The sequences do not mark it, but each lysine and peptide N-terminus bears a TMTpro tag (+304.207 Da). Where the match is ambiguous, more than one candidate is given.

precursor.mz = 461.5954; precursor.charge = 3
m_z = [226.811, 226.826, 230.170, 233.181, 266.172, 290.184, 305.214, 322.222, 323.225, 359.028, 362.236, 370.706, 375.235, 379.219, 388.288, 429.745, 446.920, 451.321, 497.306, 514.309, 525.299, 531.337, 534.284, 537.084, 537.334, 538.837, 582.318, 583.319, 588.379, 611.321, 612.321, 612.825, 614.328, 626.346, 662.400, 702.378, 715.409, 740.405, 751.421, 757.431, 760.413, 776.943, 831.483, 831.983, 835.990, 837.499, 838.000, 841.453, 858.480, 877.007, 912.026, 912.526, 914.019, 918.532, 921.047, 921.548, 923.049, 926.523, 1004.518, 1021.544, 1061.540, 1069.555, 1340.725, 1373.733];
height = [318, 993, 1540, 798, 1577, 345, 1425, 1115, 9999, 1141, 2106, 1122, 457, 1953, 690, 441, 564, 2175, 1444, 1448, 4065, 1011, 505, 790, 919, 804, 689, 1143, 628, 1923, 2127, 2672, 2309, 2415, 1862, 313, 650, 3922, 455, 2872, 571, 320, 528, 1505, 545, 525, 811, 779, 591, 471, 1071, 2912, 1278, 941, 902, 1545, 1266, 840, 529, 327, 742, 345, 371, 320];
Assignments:
- 531.337: y4
- 266.172: y4++
- 757.431: y6
- 379.219: y6++
- 858.480: y7
- 429.745: y7++
- 1021.544: y8
- 362.236: b1
- 525.299: b2
- 626.346: b3
- 514.309: y4-NH3
- 740.405: y6-NH3
- 370.706: y6-NH3++
- 841.453: y7-NH3
- 1004.518: y8-NH3
- 497.306: a2
- 583.319: internal-PESIR
- 305.214: cleaved tag
Rank 1: GYTPESIRR (high)
Formula: C54[13C]7H100N16[15N]2O18 | Monoisotopic mass: 1381.7639 Da | Precursor mass error: +0.4 ppm | Bonds covered: 4 of 8 | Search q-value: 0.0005 | Measured neutral mass: 1381.764 Da

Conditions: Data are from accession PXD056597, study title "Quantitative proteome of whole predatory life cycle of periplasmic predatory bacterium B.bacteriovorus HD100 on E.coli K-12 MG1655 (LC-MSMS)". The biological source of the sample is Bdellovibrio bacteriovorus HD100. Experimental condition: strain: HD100 and K-12 MG1655; material: cell pellet; genotype: wild type; medium: Ca/HEPES buffer. Cleaved with trypsin. Spectra from Orbitrap Fusion Lumos.